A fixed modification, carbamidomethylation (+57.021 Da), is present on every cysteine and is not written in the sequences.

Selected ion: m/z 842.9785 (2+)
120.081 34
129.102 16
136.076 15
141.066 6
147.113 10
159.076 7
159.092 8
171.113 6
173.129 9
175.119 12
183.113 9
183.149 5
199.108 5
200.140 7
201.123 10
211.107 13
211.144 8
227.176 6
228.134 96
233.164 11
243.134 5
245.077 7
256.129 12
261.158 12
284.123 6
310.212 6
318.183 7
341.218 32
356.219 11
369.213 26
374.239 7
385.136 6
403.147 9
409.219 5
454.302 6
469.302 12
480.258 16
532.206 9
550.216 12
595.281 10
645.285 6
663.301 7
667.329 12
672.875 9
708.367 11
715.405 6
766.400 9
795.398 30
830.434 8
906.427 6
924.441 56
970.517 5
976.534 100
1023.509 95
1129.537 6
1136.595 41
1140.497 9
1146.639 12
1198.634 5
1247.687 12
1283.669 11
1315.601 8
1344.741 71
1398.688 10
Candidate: LNLPTGIPIVYELN[Deamidated]K (confidence 99%)
PTMs: deamidation on N14 | Molecular formula: C79H129N17O23 | Taxon: Homo sapiens
Peak assignments: 976.534: y8 | 228.134: b2 | 1344.741: y12 | 341.218: b3 | 369.213: LPTG internal | 480.258: y8-NH3++ | 129.102: y1-H2O | 136.076: Imm-Y | 211.107: b2-NH3 | 1146.639: y10 | 667.329: y5 | 1247.687: y11 | 256.129: PTG internal | 147.113: y1 | 766.400: y6 | 672.875: y12++ | 200.140: a2 | 310.212: PIV internal | 715.405: PIVYEL internal

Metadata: The material is from Homo sapiens. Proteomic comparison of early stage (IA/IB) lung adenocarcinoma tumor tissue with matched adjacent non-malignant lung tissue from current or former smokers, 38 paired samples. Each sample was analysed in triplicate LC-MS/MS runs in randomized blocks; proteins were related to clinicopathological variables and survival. The sample: material: lung tissue; clinical group: lung adenocarcinoma tumor; method: nanoLC-MS/MS, Q Exactive Plus, data-dependent, label-free. Peptides were fragmented with HCD.